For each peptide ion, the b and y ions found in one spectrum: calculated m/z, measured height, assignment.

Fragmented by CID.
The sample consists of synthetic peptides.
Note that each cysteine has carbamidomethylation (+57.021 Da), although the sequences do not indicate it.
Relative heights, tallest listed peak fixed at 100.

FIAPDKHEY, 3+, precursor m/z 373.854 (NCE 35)
```text
859.394  1% [y7]
809.430  1% [b7]
788.357  1% [y6]
691.305  1% [y5]
672.372  1% [b6]
576.278  1% [y4]
544.277  1% [b5]
486.743  12% [y8²⁺]
469.740  1% [b8²⁺]
448.183  1% [y3]
430.201  100% [y7²⁺]
405.219  1% [b7²⁺]
394.682  10% [y6²⁺]
346.156  1% [y5²⁺]
336.689  1% [b6²⁺]
332.197  2% [b3]
311.124  1% [y2]
288.642  6% [y4²⁺]
261.160  9% [b2]
182.081  1% [y1]
```

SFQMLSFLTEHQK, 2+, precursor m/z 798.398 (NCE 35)
```text
1449.683  8% [b12]
1361.688  5% [y11]
1321.625  16% [b11]
1233.630  31% [y10]
1184.566  2% [b10]
1102.589  47% [y9]
1055.523  4% [b9]
989.505  100% [y8]
954.475  9% [b8]
902.473  38% [y7]
841.391  4% [b7]
755.405  33% [y6]
725.345  1% [b12²⁺]
694.323  6% [b6]
681.348  24% [y11²⁺]
661.316  1% [b11²⁺]
642.321  43% [y5]
617.318  4% [y10²⁺]
607.291  12% [b5]
551.798  1% [y9²⁺]
541.273  12% [y4]
495.256  3% [y8²⁺]
494.207  15% [b4]
412.230  12% [y3]
378.206  1% [y6²⁺]
363.166  14% [b3]
275.171  4% [y2]
235.108  2% [b2]
```

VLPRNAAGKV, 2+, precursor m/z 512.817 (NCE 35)
```text
925.558  1% [y9]
907.547  3% [b9]
812.474  60% [y8]
779.452  23% [b8]
722.431  26% [b7]
715.421  1% [y7]
651.394  7% [b6]
580.357  2% [b5]
559.320  1% [y6]
466.314  2% [b4]
463.283  64% [y9²⁺]
454.277  10% [b9²⁺]
445.277  3% [y5]
406.741  100% [y8²⁺]
390.230  1% [b8²⁺]
374.240  2% [y4]
358.214  1% [y7²⁺]
310.213  1% [b3]
303.203  5% [y3]
246.181  3% [y2]
223.142  1% [y5²⁺]
213.160  14% [b2]
```

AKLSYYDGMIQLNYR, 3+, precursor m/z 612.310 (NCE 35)
```text
1272.604  1% [y10]
1270.614  2% [b11]
1142.555  11% [b10]
1109.541  1% [y9]
1029.471  27% [b9]
994.514  1% [y8]
937.492  1% [y7]
898.430  4% [b8]
882.443  1% [y14²⁺]
841.409  5% [b7]
830.906  6% [b14²⁺]
818.395  5% [y13²⁺]
806.452  20% [y6]
761.853  3% [y12²⁺]
749.374  7% [b13²⁺]
726.382  4% [b6]
718.337  4% [y11²⁺]
693.368  100% [y5]
692.352  10% [b12²⁺]
636.806  12% [y10²⁺]
635.810  24% [b11²⁺]
571.781  21% [b10²⁺]
565.309  64% [y4]
563.319  9% [b5]
555.274  5% [y9²⁺]
515.239  8% [b9²⁺]
497.761  3% [y8²⁺]
469.250  2% [y7²⁺]
452.225  43% [y3]
449.719  1% [b8²⁺]
421.208  1% [b7²⁺]
403.730  17% [y6²⁺]
400.255  2% [b4]
363.695  1% [b6²⁺]
347.188  13% [y5²⁺]
338.182  21% [y2]
313.223  3% [b3]
283.158  2% [y4²⁺]
282.163  1% [b5²⁺]
200.139  2% [b2]
175.119  1% [y1]
```

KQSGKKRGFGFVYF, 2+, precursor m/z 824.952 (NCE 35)
```text
1520.801  1% [y13]
1483.817  1% [b13]
1392.742  13% [y12]
1320.754  4% [b12]
1305.710  5% [y11]
1248.689  2% [y10]
1221.685  3% [b11]
1120.594  8% [y9]
1074.617  1% [b10]
1017.595  5% [b9]
992.499  7% [y8]
870.527  1% [b8]
836.398  2% [y7]
813.505  5% [b7]
779.376  4% [y6]
760.904  38% [y13²⁺]
742.412  100% [b13²⁺]
696.875  7% [y12²⁺]
660.880  69% [b12²⁺]
657.404  7% [b6]
632.308  4% [y5]
624.848  2% [y10²⁺]
611.346  12% [b11²⁺]
575.286  2% [y4]
529.309  5% [b5]
509.301  1% [b9²⁺]
435.767  1% [b8²⁺]
428.218  1% [y3]
407.256  1% [b7²⁺]
401.214  1% [b4]
344.193  1% [b3]
329.150  3% [y2]
257.161  1% [b2]
```

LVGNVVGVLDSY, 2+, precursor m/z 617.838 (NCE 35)
```text
1121.584  1% [y11]
1053.594  18% [b11]
1022.515  1% [y10]
966.562  14% [b10]
965.494  1% [y9]
851.535  42% [b9]
851.451  42% [y8]
752.383  31% [y7]
738.451  100% [b8]
653.314  32% [y6]
639.382  2% [b7]
596.293  11% [y5]
582.361  28% [b6]
497.224  87% [y4]
483.293  32% [b5]
384.224  18% [b4]
384.140  18% [y3]
270.181  2% [b3]
269.113  9% [y2]
213.160  1% [b2]
182.081  5% [y1]
```

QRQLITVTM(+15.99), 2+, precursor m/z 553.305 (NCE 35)
```text
977.545  1% [y8]
940.557  93% [b8]
839.510  75% [b7]
821.444  3% [y7]
740.441  26% [b6]
693.385  2% [y6]
639.394  100% [b5]
580.301  9% [y5]
526.310  16% [b4]
489.276  1% [y8²⁺]
470.782  51% [b8²⁺]
467.217  87% [y4]
420.259  8% [b7²⁺]
413.226  2% [b3]
370.724  1% [b6²⁺]
366.169  18% [y3]
320.200  1% [b5²⁺]
285.167  3% [b2]
267.101  65% [y2]
166.053  34% [y1]
```

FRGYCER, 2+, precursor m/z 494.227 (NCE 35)
```text
840.378  4% [y6]
813.335  100% [b6]
684.292  100% [b5]
684.277  100% [y5]
627.255  9% [y4]
524.262  9% [b4]
464.192  10% [y3]
420.693  11% [y6²⁺]
407.171  1% [b6²⁺]
361.198  2% [b3]
342.650  1% [b5²⁺]
342.642  1% [y5²⁺]
314.131  1% [y4²⁺]
304.177  22% [b2]
304.162  22% [y2]
175.119  45% [y1]
```

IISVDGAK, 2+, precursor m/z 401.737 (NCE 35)
```text
689.383  5% [y7]
656.361  1% [b7]
585.324  1% [b6]
576.299  100% [y6]
528.303  1% [b5]
489.267  3% [y5]
413.276  1% [b4]
390.198  1% [y4]
345.195  1% [y7²⁺]
314.207  2% [b3]
288.653  1% [y6²⁺]
275.171  1% [y3]
245.137  1% [y5²⁺]
227.175  38% [b2]
218.150  1% [y2]
147.113  1% [y1]
```

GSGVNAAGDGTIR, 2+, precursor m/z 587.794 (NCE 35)
```text
1030.528  1% [y11]
1000.469  3% [b12]
973.506  2% [y10]
887.385  2% [b11]
874.438  92% [y9]
786.338  1% [b10]
760.395  42% [y8]
729.316  9% [b9]
689.358  94% [y7]
618.321  100% [y6]
614.289  2% [b8]
561.299  20% [y5]
559.283  3% [y12²⁺]
557.268  19% [b7]
515.767  11% [y11²⁺]
487.257  12% [y10²⁺]
486.231  16% [b6]
446.272  20% [y4]
437.723  6% [y9²⁺]
415.194  5% [b5]
389.251  3% [y3]
345.182  1% [y7²⁺]
301.151  14% [b4]
288.203  4% [y2]
202.082  2% [b3]
175.119  2% [y1]
```